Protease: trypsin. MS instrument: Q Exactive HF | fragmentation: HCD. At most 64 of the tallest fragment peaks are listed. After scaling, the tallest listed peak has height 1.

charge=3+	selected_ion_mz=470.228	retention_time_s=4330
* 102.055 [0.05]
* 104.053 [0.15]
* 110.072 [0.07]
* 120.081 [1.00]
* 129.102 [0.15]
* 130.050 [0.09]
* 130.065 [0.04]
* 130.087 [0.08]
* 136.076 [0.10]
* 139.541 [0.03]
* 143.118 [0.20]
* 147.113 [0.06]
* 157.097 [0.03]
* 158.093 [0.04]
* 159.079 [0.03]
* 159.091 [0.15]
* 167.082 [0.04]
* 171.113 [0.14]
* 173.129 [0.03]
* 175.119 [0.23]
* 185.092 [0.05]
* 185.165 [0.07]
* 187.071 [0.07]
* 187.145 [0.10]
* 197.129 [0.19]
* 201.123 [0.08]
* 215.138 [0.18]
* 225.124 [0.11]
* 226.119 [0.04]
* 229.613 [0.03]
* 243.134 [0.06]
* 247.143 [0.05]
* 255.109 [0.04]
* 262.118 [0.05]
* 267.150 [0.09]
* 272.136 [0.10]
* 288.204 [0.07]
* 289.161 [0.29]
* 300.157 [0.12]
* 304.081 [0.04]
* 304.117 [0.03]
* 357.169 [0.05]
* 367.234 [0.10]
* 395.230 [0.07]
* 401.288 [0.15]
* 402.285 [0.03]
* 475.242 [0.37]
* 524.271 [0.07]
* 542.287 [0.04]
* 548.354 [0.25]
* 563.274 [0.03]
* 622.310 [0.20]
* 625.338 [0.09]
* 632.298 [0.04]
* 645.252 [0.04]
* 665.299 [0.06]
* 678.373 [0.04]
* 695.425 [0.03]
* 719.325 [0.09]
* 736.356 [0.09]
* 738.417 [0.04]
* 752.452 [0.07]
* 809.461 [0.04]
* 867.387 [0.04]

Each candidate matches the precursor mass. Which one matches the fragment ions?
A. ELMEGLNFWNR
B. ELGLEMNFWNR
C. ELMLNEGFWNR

The answer is B.

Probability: 99%
Peak identities: [(120.081, "immonium F"), (475.242, "y3"), (289.161, "y2"), (175.119, "y1"), (143.118, "int LG-28"), (622.310, "y4"), (215.138, "a2"), (104.053, "immonium M"), (159.091, "immonium W"), (171.113, "int LG"), (300.157, "b3"), (225.124, "b2-18"), (272.136, "y2-17"), (719.325, "y5-17"), (736.356, "y5"), (524.271, "b5-18"), (395.230, "b4-18"), (243.134, "b2"), (262.118, "int NF"), (102.055, "a1"), (867.387, "y6"), (158.093, "y1-17"), (542.287, "b5"), (229.613, "y3-17(2+)")]